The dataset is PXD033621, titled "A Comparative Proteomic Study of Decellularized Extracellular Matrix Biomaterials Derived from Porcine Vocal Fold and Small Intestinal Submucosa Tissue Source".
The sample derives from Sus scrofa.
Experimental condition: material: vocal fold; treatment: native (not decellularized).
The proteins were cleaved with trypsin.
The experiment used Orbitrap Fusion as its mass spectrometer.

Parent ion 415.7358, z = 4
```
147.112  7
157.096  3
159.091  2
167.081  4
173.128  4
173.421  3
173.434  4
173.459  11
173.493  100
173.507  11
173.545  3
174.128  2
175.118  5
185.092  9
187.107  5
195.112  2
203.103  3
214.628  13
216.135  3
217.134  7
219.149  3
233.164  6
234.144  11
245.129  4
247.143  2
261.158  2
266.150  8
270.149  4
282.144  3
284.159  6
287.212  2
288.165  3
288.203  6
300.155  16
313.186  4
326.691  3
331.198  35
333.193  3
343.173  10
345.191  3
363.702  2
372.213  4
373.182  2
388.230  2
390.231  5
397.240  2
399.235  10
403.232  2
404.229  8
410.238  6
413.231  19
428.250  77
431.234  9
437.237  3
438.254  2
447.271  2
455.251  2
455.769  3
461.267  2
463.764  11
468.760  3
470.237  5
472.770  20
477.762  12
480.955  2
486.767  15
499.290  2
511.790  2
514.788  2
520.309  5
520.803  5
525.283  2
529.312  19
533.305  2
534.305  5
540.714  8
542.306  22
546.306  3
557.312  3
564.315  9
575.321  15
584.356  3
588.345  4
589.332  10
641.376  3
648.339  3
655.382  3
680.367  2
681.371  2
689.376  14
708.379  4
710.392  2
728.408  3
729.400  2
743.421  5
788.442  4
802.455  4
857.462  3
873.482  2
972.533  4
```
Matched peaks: y1 = 147.112 | y2 = 234.144 | y3 = 331.198 | y4 = 428.250 | y4++ = 214.628 | y5 = 575.321 | y5++ = 288.165 | b3 = 343.173 | b5 = 542.306 | b7++ = 363.702 | b8++ = 413.231 | b9 = 972.533 | b9++ = 486.767 | y2-H2O = 216.135 | y3-H2O = 313.186 | y3-H2O++ = 157.096 | y4-H2O = 410.238 | y5-H2O = 557.312 | y14-H2O++ = 743.421 | b5-NH3 = 525.283 | b7-H2O = 708.379 | b8-H2O++ = 404.229 | b9-H2O++ = 477.762 | b10-H2O++ = 534.305 | internal-PSV-H2O = 266.150 | internal-PPS = 282.144 | internal-PSV = 284.159
ID: RADAKPSVFIFPPSK
Assignment confidence: 99%
Modifications: none; Mass error: -0.2 ppm; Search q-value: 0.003; Observed mass: 1658.914 Da